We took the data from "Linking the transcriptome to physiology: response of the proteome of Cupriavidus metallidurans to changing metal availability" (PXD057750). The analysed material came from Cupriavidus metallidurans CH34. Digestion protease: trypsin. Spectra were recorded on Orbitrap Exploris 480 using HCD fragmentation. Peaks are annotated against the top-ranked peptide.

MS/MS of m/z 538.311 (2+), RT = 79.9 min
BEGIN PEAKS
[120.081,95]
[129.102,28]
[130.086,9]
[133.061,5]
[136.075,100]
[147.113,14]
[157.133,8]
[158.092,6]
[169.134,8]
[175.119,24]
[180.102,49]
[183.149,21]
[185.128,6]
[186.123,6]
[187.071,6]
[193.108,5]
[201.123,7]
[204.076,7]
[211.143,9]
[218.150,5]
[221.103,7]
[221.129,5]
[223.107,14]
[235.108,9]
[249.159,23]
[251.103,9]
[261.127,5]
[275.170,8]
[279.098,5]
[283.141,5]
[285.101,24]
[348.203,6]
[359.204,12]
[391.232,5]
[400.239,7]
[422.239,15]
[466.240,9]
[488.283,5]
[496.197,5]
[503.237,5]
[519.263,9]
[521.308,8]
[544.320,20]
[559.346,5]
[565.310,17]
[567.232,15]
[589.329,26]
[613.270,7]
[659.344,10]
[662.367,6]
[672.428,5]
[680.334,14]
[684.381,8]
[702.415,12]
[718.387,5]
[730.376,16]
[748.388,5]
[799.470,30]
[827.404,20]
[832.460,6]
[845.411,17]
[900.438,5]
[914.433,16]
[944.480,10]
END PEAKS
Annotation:
ion	m/z
y1+	175.119
y4+	488.283
y5+	589.329
y6+	702.415
y7+	799.470
y7++	400.239
y1-NH3+	158.092
y7-H2O++	391.232
a2+	249.159
Y immonium	136.075
Interpretation: YLPLTIAER
Certainty: high, 99%
Modified residues: none; Chemical formula: C50H82N12O14; Calculated mass: 1074.6073 Da; Share of listed intensity explained: 27%; Cleavages seen: 5 of 8; Protein: ABC-type transporter, periplasmic component (Rmet_2122, Q1LLH5); Protein positions: 50-58; Measured neutral mass: 1074.607 Da; Residues the ladder does not order: Y1-L2, I6-E8